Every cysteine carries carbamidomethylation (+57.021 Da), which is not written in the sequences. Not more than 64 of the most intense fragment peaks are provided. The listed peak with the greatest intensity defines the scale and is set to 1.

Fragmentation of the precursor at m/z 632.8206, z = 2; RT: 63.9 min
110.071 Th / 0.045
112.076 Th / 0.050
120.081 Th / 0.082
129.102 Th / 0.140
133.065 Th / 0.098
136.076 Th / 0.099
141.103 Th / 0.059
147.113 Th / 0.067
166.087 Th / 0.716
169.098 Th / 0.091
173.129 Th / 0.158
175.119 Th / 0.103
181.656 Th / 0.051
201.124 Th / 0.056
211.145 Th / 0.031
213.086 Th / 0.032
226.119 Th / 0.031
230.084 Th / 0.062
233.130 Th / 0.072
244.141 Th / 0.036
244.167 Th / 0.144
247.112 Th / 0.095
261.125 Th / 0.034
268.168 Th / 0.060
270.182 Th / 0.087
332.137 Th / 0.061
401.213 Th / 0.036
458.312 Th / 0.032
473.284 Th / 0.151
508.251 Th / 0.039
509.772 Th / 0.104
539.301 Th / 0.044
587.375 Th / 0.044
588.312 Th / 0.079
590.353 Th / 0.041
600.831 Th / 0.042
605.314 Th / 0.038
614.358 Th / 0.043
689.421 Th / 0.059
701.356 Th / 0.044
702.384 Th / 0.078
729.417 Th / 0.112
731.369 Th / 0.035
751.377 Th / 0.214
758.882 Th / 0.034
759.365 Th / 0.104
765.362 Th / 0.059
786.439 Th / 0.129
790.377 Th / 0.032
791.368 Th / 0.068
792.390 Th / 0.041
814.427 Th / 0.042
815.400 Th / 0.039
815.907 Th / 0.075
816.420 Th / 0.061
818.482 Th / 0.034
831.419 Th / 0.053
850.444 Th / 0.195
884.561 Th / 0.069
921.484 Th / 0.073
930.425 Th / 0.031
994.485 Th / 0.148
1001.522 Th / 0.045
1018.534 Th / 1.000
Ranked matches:
1. VM[Oxidation]PAVYDLANR [confident]
Monoisotopic mass: 1263.6282 Da; Bond coverage: 7 of 10; From protein: Glucose-6-phosphate 1-dehydrogenase 2 (zwf2, P9WN73); Residues: 45-55; Measured neutral mass: 1263.627 Da; Order not shown by the fragments: V1-M2, L8-N10
Fragment assignments:
immonium Y	136.076
y1	175.119
b2	247.112
int(PAV)	268.168
y4	473.284
y9²⁺	509.772
y5	588.312
y6	751.377
y7	850.444
y8	921.484
y9	1018.534

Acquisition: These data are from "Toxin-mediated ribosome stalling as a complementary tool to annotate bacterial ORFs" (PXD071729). The biological source of the sample is Mycobacterium tuberculosis H37Rv. The enzyme used for digestion was trypsin. Run on Orbitrap Eclipse.